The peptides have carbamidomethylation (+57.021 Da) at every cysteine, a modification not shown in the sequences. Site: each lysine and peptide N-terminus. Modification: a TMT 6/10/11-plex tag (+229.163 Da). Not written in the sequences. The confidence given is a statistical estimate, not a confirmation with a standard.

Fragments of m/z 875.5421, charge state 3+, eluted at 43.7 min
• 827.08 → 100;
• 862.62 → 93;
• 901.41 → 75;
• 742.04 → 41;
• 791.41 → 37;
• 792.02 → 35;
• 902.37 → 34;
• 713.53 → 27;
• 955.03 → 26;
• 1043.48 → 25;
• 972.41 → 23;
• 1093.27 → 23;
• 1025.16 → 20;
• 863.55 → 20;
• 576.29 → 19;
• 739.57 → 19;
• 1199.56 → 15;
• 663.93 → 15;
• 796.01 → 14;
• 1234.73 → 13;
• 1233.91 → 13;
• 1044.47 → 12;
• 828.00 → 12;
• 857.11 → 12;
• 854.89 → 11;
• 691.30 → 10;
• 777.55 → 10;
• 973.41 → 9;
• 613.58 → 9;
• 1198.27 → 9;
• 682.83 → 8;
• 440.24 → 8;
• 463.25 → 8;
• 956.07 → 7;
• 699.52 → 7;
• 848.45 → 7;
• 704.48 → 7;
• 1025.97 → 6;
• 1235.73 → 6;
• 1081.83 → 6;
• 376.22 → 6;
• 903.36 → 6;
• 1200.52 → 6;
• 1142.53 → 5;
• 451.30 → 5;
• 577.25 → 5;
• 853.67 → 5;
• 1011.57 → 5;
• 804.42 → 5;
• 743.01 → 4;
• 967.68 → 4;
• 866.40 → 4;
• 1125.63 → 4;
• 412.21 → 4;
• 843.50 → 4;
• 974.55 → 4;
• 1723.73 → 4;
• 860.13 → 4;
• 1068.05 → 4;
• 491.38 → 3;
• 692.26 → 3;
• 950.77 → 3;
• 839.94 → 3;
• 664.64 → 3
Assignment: PIPKSPFTVGVAAPLDLSK
Probability: 99%
Calculated mass: 2623.5921 Da | Precursor error: +4.7 ppm | Share of listed intensity explained: 69% | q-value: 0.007 | Protein match: Filamin-B (FLNB, O75369) | Position in protein: 928-946 | Neutral mass: 2623.604 Da | Residues whose order the peaks leave open: P1-I2, P3-S5, P6-F7
Peaks accounted for:
ion	m/z
y(1)	376.22
a(2)	412.21
b(2)	440.24
y(6)^2	451.30
y(2)	463.25
b(5)^2	491.38
y(3)	576.29
y(3) isotope	577.25
b(7)^2	613.58
b(8)^2	663.93
y(4)	691.30
y(4) isotope	692.26
b(9)-H2O^2	704.48
b(9)^2	713.53
b(10)^2	742.04
b(11)^2	791.41
y(5)	804.42
b(12)^2	827.08
y(15)-H2O^2	857.11
b(13)^2	862.62
y(6)	901.41
y(6) isotope	902.37
b(15)^2	967.68
y(7)	972.41
y(7) isotope	973.41
b(16)^2	1025.16
y(8)	1043.48
y(17)^2	1093.27
y(9)	1142.53
y(10)	1199.56
y(10) isotope	1200.52

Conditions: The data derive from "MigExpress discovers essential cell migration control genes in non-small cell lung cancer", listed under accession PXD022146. The sample comes from Homo sapiens. Experimental condition: material: cultured cells (cell lysate); medium: RPMI with 10% FBS. Proteins were digested with trypsin. Which instrument and fragmentation? Orbitrap Fusion Lumos and CID. Fragment masses are of low resolution, good to about 0.5 m/z.